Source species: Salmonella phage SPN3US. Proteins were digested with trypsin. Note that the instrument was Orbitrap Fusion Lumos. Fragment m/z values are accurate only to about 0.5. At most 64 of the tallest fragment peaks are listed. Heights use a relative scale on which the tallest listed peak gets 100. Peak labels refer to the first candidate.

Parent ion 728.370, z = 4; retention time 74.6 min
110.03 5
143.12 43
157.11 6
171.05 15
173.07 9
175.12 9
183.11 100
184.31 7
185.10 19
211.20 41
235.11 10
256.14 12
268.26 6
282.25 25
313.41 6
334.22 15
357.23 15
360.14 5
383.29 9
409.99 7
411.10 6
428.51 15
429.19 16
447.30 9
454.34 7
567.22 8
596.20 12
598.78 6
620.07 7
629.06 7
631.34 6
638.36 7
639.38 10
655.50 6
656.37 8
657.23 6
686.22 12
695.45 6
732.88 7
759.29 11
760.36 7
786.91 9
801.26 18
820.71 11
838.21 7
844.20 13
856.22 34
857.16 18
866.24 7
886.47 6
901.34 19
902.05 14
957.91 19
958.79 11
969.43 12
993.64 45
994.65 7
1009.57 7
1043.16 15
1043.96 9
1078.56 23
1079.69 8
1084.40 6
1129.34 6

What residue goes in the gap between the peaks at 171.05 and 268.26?
The interval measures 97.21 and matches proline (P), residue mass 97.05.

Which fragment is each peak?
y16^2+ 993.64; a2 143.12; y6 856.22; y18^2+ 1078.56; y15^2+ 957.91; y14^2+ 901.34; y6 isotope 857.16; y12^2+ 801.26; y17^2+ 1043.16; b2 171.05; y22^3+ 844.20; y4 596.20; y7 969.43; y5 759.29; y20^3+ 786.91; y1 175.12; y11^2+ 732.88; y5 isotope 760.36; y8 1084.40; y1-H2O 157.11; b3 268.26; immonium H 110.03

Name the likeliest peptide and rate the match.
  GIPIATTTAVALAEHHDKDLPYC[+57.0215]FNR (confidence 0.99)

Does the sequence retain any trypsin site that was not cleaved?
The chain stayed uncut after K18, which makes 1.

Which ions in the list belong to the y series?
y1, y4, y5, y6, y7, y8, y11, y12, y14, y15, y16, y17, y18, y20 and y22.

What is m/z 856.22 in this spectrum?
For m/z 856.22, the assignment is y6: the last 6 residues (PYCFNR), charge 1+.